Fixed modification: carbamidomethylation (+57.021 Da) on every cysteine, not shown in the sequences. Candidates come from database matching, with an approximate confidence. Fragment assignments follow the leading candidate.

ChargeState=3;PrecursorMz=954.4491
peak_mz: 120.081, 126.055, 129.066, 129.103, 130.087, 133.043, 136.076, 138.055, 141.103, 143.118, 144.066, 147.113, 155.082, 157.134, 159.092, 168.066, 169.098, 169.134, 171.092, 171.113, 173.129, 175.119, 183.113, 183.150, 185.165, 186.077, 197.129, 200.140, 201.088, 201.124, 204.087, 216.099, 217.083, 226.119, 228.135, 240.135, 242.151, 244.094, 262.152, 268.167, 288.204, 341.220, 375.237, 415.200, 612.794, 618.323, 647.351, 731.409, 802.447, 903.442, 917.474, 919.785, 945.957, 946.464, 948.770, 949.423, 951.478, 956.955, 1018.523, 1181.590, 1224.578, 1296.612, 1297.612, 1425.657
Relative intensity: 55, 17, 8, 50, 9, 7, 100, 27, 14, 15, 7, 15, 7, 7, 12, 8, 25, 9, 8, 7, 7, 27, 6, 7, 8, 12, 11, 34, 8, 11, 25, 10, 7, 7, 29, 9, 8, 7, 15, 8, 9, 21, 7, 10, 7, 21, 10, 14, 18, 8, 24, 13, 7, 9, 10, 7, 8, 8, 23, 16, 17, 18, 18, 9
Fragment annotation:
175.12 y1
262.15 y2
375.24 y3
618.32 y5
731.41 y6
802.45 y7
917.47 y8
1018.52 y9
1181.59 y10
1296.61 y11
1425.66 y12
228.14 b2
341.22 b3
200.14 a2
948.77 p-17(3+)
136.08 Y immonium
1297.61 y11+i
First choice: NLIQSTYNSAENTEDYTDALNELSR (very strong)
Chemical formula: C119H185N33O49 | Theoretical neutral mass: 2860.2999 Da | Precursor mass error: +8.9 ppm | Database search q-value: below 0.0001 | Protein: BRO1 domain-containing protein (A0A8R1WH06) | Residues whose order the peaks leave open: N1-L2, Q4-T13, N21-E22

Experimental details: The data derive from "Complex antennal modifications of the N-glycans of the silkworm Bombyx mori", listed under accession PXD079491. Organism(s): Bombyx mori. Experimental condition: extract: HILIC glycopeptide enrichment, trypsin in-solution digest. The sample was digested using trypsin. MS2 spectra: HCD, acquired on Q Exactive HF.